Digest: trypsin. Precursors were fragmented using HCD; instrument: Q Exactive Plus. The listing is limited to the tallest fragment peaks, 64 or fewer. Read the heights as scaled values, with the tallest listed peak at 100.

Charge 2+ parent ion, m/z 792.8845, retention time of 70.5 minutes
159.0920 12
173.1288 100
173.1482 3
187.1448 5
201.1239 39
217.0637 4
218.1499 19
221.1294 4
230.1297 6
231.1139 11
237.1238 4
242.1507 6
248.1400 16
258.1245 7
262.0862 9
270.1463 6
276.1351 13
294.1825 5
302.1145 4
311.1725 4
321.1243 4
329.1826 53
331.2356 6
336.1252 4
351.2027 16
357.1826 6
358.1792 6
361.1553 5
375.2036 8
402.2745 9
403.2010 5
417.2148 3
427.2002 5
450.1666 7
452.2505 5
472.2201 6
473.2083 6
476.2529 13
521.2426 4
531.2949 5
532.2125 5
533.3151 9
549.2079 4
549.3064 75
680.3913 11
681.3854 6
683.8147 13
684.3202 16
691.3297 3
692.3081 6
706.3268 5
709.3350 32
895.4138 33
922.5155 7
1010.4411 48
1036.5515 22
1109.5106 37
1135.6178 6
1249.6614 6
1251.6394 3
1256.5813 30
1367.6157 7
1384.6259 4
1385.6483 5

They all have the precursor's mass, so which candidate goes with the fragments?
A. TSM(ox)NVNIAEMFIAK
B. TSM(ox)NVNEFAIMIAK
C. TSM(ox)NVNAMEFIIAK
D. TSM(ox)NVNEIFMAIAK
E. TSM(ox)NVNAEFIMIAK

D = TSM(ox)NVNEIFMAIAK.

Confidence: probable, 90%
Assigned peaks: 201.12 is y(2)-NH3 | 1036.55 is y(9) | 218.15 is y(2) | 680.39 is y(6) | 402.27 is y(4) | 533.32 is y(5) | 922.52 is y(8) | 1367.62 is b(12) | 450.17 is b(4) | 331.24 is y(3) | 1249.66 is y(11) | 1135.62 is y(10) | 532.21 is b(5)-NH3 | 336.13 is b(3)